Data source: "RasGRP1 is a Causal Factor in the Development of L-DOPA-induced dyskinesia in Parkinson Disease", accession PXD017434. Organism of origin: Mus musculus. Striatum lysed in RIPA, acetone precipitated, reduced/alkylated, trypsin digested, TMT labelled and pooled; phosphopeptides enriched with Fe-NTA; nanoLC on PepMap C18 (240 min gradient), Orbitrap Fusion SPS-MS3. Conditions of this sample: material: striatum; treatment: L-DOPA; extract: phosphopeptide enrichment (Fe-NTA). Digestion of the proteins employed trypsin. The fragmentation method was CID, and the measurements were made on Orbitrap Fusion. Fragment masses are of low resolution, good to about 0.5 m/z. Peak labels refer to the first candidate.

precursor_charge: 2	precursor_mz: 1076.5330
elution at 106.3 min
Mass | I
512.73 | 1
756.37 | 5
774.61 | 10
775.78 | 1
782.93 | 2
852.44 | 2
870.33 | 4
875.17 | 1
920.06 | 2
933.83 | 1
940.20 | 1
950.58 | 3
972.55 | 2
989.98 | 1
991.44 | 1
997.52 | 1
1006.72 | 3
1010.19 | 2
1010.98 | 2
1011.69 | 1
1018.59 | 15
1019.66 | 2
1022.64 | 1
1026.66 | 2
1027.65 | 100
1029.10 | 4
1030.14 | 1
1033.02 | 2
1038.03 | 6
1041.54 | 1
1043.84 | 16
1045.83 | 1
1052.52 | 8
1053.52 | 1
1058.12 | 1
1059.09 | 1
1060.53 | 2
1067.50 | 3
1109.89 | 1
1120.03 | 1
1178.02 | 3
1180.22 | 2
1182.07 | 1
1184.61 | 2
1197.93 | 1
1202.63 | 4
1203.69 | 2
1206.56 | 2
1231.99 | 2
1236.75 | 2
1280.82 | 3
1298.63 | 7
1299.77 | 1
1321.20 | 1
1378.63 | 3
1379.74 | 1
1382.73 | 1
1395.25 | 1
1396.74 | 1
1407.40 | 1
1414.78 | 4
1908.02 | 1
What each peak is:
  774.61 y8
  1202.63 y12
  1414.78 y14
  950.58 b6
  1378.63 b10
  756.37 y8-H2O
  1184.61 y12-H2O
  852.44 b6-H3PO4
  1052.52 b8-H3PO4
  1280.82 b10-H3PO4
  1027.65 precursor-H3PO4^2
  1067.50 precursor-H2O^2
  775.78 y8 13C
  1053.52 b8-H3PO4 13C
  1203.69 y12 13C
  1379.74 b10 13C
Interpretation: (+229.16)-RGS(+79.97)QPDAELDGAGTSLLR [85%]
Mods: a TMT 6/10/11-plex tag on the N-terminus and phosphorylation on S3
Mass error: -0.5 ppm
Cleavages seen: 3 of 17
Protein: Proline-rich transmembrane protein 3 (Prrt3, Q6PE13)
Stretches of unproven order: R1-Q4, P5-D6, A7-D10, G11-R18